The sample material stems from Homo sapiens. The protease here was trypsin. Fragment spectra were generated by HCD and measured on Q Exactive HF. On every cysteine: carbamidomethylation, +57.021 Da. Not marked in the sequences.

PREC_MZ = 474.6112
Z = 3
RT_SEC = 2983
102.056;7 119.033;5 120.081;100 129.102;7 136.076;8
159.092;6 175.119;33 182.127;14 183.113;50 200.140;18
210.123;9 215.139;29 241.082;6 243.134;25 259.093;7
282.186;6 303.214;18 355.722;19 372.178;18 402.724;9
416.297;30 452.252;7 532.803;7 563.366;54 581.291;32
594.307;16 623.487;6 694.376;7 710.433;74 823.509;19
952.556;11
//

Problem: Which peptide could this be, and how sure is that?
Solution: QVLEEIFFLKR, probability 99%

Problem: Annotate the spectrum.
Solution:
mz,ion
102.06,imm. E
120.08,imm. F
175.12,y1
200.14,a2
210.12,b2-H2O
215.14,LE-CO internal
241.08,EE-H2O internal
243.13,LE internal
259.09,EE internal
282.19,y4++
303.21,y2
355.72,y5++
372.18,LEE internal
416.30,y3
452.25,b4-H2O
563.37,y4
581.29,b5-H2O
694.38,b6-H2O
710.43,y5
823.51,y6
952.56,y7

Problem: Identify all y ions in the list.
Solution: y1, y2, y3, y4, y5, y6 and y7.

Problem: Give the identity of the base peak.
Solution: Peak at m/z 120.081, assigned imm. F: the immonium ion of phenylalanine.

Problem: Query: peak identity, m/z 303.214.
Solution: You are looking at y2 at m/z 303.214, which corresponds to the last 2 residues (KR), charge 1+.